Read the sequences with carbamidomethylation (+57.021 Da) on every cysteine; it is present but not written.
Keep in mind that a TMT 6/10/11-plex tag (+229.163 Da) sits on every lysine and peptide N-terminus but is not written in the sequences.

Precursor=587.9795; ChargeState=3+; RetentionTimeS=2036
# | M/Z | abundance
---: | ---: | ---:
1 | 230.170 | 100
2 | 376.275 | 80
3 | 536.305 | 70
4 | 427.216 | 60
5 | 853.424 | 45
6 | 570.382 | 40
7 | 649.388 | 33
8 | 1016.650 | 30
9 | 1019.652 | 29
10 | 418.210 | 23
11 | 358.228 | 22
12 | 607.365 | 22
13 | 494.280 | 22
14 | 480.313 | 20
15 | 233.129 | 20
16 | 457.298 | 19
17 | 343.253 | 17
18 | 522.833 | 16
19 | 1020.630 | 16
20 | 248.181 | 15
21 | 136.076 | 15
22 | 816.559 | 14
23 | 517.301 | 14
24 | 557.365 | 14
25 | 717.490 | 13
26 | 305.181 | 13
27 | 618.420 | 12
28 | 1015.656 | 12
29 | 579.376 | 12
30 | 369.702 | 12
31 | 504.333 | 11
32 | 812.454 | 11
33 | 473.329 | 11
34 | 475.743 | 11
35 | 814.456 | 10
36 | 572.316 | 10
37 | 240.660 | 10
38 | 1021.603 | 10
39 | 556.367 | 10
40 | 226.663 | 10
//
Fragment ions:
230.170: whole tag
376.275: y1
536.305: y2
427.216: b5 2+
853.424: b5
649.388: y3
418.210: b5-H2O 2+
480.313: b2
343.253: b1
136.076: immonium Y
305.181: b3 2+
369.702: b4 2+
812.454: y4
475.743: b6 2+
240.660: b2 2+
Proposed peptide: LHEEDPYICK (confidence 0.99)
Modifications: only the fixed ones
Molecular formula: C73[13C]8H126N16[15N]2O23S
Calculated monoisotopic mass: 1760.9173 Da
Error: -0.4 ppm
Explained intensity: 56%
Bonds covered: 9 of 9
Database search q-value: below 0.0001
From protein: Zinc finger protein 639 (ZNF639, Q9UID6)
Position in protein: 254-263
Protein's organism: Homo sapiens
Measured neutral mass: 1760.917 Da

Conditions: organism=Homo sapiens. Conditions of this sample: strain: SaOS-2; material: osteosarcoma cells; tmt mix: MST4 overexpression and empty vector control, three replicates each. Enzyme: trypsin. Spectra from Orbitrap Fusion, fragmentation method HCD.